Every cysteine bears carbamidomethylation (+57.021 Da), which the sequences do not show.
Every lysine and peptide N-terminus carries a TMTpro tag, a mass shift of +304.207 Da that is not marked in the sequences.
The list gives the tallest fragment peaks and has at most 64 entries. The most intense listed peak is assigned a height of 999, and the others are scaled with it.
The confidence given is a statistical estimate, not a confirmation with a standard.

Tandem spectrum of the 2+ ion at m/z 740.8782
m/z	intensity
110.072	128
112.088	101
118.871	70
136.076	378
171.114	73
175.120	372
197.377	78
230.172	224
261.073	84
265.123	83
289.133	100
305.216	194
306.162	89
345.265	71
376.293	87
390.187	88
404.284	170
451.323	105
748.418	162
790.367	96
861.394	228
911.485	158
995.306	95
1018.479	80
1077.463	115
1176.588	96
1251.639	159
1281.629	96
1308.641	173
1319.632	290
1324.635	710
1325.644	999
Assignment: VSEAGYYTMR (near certain, 99%)
Formula: C59[13C]7H102N14[15N]2O20S
Monoisotopic mass: 1479.7353 Da
Mass error: +4.4 ppm
Intensity explained: 39%
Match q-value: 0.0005
Protein's organism: Mus musculus
Measured neutral mass: 1479.742 Da
Residues whose order the peaks leave open: S2-E3, Y7-T8
Fragment assignments:
110.072	128	?
112.088	101	imm(R-17)
118.871	70	?
136.076	378	imm(Y)
171.114	73	?
175.120	372	y1
197.377	78	?
230.172	224	?
261.073	84	?
265.123	83	?
289.133	100	y2-17
305.216	194	whole tag
306.162	89	y2
345.265	71	?
376.293	87	a1
390.187	88	y3-17
404.284	170	b1
451.323	105	?
748.418	162	b5
790.367	96	y6
861.394	228	y7
911.485	158	b6
995.306	95	?
1018.479	80	?
1077.463	115	y9
1176.588	96	?
1251.639	159	?
1281.629	96	?
1308.641	173	?
1319.632	290	?
1324.635	710	?
1325.644	999	?

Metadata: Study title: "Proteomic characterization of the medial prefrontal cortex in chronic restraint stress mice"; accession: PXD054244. This sample is of Mus musculus origin. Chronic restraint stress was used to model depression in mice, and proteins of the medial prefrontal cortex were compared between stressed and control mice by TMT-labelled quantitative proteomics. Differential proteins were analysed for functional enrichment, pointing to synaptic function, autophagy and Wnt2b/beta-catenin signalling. Sample details: material: medial prefrontal cortex. Protease: trypsin. The instrument used was Orbitrap Fusion Lumos.